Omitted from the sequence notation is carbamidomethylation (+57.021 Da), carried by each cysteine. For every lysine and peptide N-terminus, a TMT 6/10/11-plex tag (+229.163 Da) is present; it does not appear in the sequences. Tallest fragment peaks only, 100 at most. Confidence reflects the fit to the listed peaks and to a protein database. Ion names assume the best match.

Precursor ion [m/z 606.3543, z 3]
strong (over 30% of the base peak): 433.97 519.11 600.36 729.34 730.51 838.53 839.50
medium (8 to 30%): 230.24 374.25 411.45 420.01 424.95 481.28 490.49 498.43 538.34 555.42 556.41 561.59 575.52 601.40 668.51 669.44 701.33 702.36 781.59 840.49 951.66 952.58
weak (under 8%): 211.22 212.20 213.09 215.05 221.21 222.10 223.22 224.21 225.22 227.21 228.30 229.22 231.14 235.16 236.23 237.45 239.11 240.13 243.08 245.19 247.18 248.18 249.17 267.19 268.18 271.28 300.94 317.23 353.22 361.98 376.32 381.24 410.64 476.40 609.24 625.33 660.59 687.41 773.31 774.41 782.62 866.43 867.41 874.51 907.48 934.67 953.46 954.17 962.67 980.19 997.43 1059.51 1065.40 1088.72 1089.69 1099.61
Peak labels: b6^2+ = 433.97, b5 = 729.34, y8 = 838.53, b8^2+ = 519.11, b5 13C = 730.51, b4 = 600.36, y8^2+ = 420.01, y6 = 668.51, y9 = 951.66, y5 = 555.42, b7^2+ = 490.49, y6 13C = 669.44, b9^2+ = 575.52, b7-H2O^2+ or y4-NH3 = 481.28, y5-NH3 = 538.34, b4 13C = 601.40, y5 13C = 556.41, y7 = 781.59, y4 = 498.43, b2 = 374.25, b6 = 866.43, b11^2+ = 660.59, y7 13C = 782.62, y2-NH3 = 271.28, b1 = 317.23, y9^2+ = 476.40, b6 13C = 867.41, y9-NH3 = 934.67, y10 = 1088.72
Putative peptide: SGPEEHLGILGPLIR
Assignment confidence: 0.99
PTMs: only the fixed ones | Theoretical neutral mass: 1816.0410 Da | Share of listed intensity explained: 69% | Bond coverage: 10 of 14 | Observed mass: 1816.041 Da | Residues whose order the peaks leave open: P3-E4, P12-R15

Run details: Biological source: Mus musculus. Mice were treated with chemotherapy (doxorubicin, cyclophosphamide and paclitaxel) to relate intestinal inflammation, gut microbiome changes and cognitive changes. Proteins were quantified in one TMT multiplex combining treated and control samples, split into basic-pH super-fractions. The sample was digested using trypsin. Mass spectrometer used: Orbitrap Eclipse. Fragments were measured at unit resolution, so match them within 0.5 m/z.